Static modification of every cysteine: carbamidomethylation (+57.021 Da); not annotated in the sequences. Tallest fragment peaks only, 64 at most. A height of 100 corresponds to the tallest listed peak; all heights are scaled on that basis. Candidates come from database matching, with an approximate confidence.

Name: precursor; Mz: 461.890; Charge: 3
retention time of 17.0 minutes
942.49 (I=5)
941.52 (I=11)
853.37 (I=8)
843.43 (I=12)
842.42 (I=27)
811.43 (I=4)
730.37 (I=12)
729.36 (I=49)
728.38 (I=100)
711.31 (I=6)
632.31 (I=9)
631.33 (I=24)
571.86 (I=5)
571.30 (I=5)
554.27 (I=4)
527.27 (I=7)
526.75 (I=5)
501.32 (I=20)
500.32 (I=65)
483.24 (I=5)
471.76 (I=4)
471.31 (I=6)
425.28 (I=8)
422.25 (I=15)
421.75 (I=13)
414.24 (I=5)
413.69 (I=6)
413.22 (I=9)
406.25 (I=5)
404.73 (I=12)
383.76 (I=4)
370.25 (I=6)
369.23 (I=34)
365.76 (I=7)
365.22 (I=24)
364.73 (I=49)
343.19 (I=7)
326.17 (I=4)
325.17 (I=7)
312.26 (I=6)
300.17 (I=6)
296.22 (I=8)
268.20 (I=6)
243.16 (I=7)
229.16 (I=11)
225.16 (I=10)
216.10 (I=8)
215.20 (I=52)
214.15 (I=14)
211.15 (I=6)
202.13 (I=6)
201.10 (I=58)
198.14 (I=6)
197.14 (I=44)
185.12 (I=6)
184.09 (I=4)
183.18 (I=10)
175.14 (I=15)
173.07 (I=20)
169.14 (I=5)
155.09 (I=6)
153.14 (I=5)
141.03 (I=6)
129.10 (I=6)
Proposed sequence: ELAEVNPMMGHR
Confidence: 99%
Mods: none | Molecular formula: C57H94N18O18S2 | Monoisotopic mass: 1382.6435 Da | Share of listed intensity explained: 59% | Backbone bonds with an ion: 9 of 11 | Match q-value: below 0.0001 | Taxon: Nitrosopumilus maritimus
Explained peaks:
mz,ion
175.14,y1
185.12,y3(2+)
215.20,a2
225.16,b2-H2O
243.16,b2
296.22,b3-H2O
312.26,y2
364.73,y6(2+)
369.23,y3
370.25,y3+i
421.75,y7(2+)
425.28,b4-H2O
471.31,y8(2+)
483.24,y4-NH3
500.32,y4
501.32,y4+i
571.30,y10(2+)
631.33,y5
632.31,y5+i
711.31,y6-NH3
728.38,y6
729.36,y6+i
842.42,y7
843.43,y7+i
941.52,y8
942.49,y8+i

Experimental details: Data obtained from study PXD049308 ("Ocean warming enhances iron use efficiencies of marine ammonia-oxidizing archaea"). organism=Nitrosopumilus maritimus SCM1. Experimental condition: strain: SCM1; material: whole cells; medium: trace metal clean medium with 1 mM ammonia. The sample was digested using trypsin. Acquisition was done on Orbitrap Fusion. The fragment scans are low resolution (about ±0.5 m/z).